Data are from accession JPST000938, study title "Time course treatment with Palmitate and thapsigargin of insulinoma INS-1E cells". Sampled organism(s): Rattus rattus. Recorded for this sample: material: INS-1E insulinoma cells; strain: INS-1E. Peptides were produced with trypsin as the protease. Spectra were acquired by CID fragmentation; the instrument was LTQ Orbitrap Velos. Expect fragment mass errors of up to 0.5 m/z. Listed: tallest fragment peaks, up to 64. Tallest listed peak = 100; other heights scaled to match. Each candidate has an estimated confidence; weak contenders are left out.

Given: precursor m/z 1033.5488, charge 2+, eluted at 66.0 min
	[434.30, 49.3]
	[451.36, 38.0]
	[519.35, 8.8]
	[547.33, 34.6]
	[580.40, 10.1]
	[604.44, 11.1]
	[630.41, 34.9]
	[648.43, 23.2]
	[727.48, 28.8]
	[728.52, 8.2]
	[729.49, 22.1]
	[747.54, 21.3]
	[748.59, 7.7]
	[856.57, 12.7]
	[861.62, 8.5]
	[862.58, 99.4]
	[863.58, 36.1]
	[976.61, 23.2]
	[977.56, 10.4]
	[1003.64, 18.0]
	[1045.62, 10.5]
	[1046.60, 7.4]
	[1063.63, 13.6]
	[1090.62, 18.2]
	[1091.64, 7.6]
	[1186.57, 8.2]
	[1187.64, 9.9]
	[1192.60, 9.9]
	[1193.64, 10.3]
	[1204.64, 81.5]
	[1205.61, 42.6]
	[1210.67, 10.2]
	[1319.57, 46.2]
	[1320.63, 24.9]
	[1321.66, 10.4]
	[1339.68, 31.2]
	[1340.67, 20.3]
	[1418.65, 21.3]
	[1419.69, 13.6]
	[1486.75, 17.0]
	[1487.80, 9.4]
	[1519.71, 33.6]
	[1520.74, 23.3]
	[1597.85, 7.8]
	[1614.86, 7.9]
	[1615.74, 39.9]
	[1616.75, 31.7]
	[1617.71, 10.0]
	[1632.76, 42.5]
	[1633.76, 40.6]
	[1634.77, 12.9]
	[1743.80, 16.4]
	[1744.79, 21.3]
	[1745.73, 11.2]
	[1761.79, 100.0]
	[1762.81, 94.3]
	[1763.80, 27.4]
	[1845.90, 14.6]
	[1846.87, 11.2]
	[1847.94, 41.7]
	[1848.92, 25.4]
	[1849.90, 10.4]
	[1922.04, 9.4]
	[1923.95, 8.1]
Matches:
1) (+304.21)-ELTVDNSFEFEK(+304.21) [99%]
Chemical formula: C79[13C]14H144N20[15N]2O30
Calculated mass: 2065.0829 Da
Matched intensity: 71%
Bond coverage: 11 of 11
Order taken from the database: none
Identified fragments: 862.58 -> b5, 1204.64 -> y7, 434.30 -> b1, 1319.57 -> y8, 1205.61 -> y7 isotope, 1632.76 -> y11, 1633.76 -> y11 isotope, 1615.74 -> b11, 451.36 -> y1, 863.58 -> b5 isotope, 630.41 -> b3-H2O, 547.33 -> b2, 1519.71 -> y10, 1616.75 -> b11 isotope, 1339.68 -> b9, 727.48 -> y3, 1320.63 -> y8 isotope, 1520.74 -> y10 isotope, 648.43 -> b3, 976.61 -> b6, 729.49 -> b4-H2O, 747.54 -> b4, 1418.65 -> y9, 1340.67 -> b9 isotope, 1090.62 -> y6, 1003.64 -> y5, 1486.75 -> b10, 1419.69 -> y9 isotope, 1063.63 -> b7, 856.57 -> y4, 1045.62 -> b7-H2O, 977.56 -> b6 isotope, 1193.64 -> b8-NH3, 1210.67 -> b8, 580.40 -> y2, 1192.60 -> b8-H2O, 1187.64 -> y7-NH3, 1487.80 -> b10 isotope, 519.35 -> a2, 728.52 -> y3 isotope, 1186.57 -> y7-H2O, 1614.86 -> y11-H2O, 1597.85 -> b11-H2O, 748.59 -> b4 isotope, 1091.64 -> y6 isotope